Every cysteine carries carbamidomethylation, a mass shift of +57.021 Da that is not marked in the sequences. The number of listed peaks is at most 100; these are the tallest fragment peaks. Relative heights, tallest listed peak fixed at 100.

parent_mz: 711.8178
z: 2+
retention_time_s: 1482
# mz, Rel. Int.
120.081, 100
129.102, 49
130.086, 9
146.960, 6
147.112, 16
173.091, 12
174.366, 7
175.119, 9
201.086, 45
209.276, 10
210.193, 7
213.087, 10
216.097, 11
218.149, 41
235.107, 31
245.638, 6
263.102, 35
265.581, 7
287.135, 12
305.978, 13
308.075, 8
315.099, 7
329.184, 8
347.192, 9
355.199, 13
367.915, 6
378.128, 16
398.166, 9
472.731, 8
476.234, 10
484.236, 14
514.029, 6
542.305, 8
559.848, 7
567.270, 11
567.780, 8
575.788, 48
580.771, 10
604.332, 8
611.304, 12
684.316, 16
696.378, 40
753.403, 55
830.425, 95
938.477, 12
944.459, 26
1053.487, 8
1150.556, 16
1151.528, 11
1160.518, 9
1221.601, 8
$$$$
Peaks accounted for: {"147.112": "y1 +K", "218.149": "y2 +A", "347.192": "y3 +E", "476.234": "y4 +E", "604.332": "y5 +K", "830.425": "y7 +PE", "944.459": "y8 +N", "580.771": "y10^2+ +DT", "263.102": "b2 +FD", "378.128": "b3 +D", "129.102": "y1-H2O", "130.086": "y1-NH3", "329.184": "y3-H2O", "235.107": "a2", "216.097": "TN internal", "355.199": "PEK internal", "484.236": "PEKE internal", "684.316": "PEKEEA internal", "120.081": "imm(F)"}
Proposed peptide: FDDTNPEKEEAK, 0.90
PTMs: none
Chemical formula: C60H91N15O25
Calculated mass: 1421.6311 Da
Precursor error: -7.0 ppm
Bonds covered: 9 of 11
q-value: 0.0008
Residues the ladder does not order: F1-D2, P6-E7
Probably co-isolated: AEAPDGQGPGPQAAR/2 at m/z 711.34, with y1 175.119, b2 201.086, y5 542.305, y7 696.378, y8 753.403, y10 938.477, y12 1150.556, y13 1221.601

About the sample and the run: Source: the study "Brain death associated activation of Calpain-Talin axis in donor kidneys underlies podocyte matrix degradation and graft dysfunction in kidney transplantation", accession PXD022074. Sample from Homo sapiens. Sample conditions: run type: fraction series; material: kidney cortex biopsy, pooled; fraction: gel slice 08. Digestion was done with trypsin. Tandem mass spectra were obtained on Q Exactive HF.